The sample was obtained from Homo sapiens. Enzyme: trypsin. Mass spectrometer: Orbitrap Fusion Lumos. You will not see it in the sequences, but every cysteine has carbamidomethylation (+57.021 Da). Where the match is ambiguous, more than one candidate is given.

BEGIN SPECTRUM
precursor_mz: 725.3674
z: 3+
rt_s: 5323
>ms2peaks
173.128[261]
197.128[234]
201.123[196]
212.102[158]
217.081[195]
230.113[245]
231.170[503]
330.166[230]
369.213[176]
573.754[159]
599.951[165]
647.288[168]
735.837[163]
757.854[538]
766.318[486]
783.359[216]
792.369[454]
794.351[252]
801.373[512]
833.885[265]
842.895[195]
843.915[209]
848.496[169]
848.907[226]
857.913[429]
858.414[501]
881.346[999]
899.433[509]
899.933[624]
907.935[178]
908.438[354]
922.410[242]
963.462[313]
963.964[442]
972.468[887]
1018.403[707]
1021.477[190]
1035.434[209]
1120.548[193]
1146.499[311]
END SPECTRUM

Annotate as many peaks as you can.
int IS-CO: 173.128
int IS: 201.123
int TQ-H2O: 212.102
int TQ: 230.113
y2: 231.170
int GPTI: 369.213
b9++: 573.754
b13++: 757.854
b6: 766.318
b14-H2O++: 792.369
b14++: 801.373
b15-H2O++: 848.907
b15++: 857.913
b15++ isotope: 858.414
b7: 881.346
b16-H2O++: 899.433
b16-NH3++: 899.933
b16++: 908.438
b17-H2O++: 963.462
b17-H2O++ isotope: 963.964
b17++: 972.468
b8: 1018.403
b9: 1146.499

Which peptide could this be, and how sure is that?
* TMDRFDDHKGPTISLTQIV (confidence 99%)

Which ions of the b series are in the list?
b6, b7, b8, b9, b13, b14, b15, b16 and b17.

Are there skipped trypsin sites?
Yes; the enzyme missed 2, after R4 and K9.